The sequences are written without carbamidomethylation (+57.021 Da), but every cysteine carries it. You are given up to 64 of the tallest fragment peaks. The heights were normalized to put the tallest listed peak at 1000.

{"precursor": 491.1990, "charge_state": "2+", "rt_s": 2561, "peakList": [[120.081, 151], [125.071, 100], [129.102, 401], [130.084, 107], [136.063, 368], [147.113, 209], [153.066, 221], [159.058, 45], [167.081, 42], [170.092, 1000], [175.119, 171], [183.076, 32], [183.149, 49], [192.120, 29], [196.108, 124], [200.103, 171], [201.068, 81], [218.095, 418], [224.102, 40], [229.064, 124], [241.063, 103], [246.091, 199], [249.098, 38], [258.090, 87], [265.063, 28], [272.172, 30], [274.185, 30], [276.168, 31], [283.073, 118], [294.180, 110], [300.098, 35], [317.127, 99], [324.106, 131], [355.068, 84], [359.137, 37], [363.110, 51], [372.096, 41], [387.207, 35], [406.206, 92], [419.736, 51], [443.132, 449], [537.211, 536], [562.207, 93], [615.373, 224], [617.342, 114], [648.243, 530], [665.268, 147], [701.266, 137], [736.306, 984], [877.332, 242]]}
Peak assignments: 120.081 is F immonium, 129.102 is y1-18, 130.084 is y1-17, 147.113 is y1, 200.103 is internal-AQ, 218.095 is a2, 229.064 is b2-17, 246.091 is b2, 276.168 is y2-18, 294.180 is y2, 300.098 is b3-17, 317.127 is b3, 372.096 is internal-QY(ph), 443.132 is internal-AQY(ph), 537.211 is y3, 648.243 is y4-17, 665.268 is y4, 736.306 is y5
Shortlist: {"NMAQY(ph)FK": "99%"}
PTMs: phosphorylation on Y5
Calculated monoisotopic mass: 980.3827 Da
Cleavages seen: 5 of 6
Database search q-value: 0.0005
Protein match: 1-phosphatidylinositol 4,5-bisphosphate phosphodiesterase gamma-1 (PLCG1, P19174)
Species: Homo sapiens

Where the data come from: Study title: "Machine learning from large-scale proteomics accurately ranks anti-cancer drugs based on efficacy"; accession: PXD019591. Biological source: Homo sapiens. Conditions of this sample: material: cancer cell line. Protease: trypsin. Measured on Q Exactive Plus.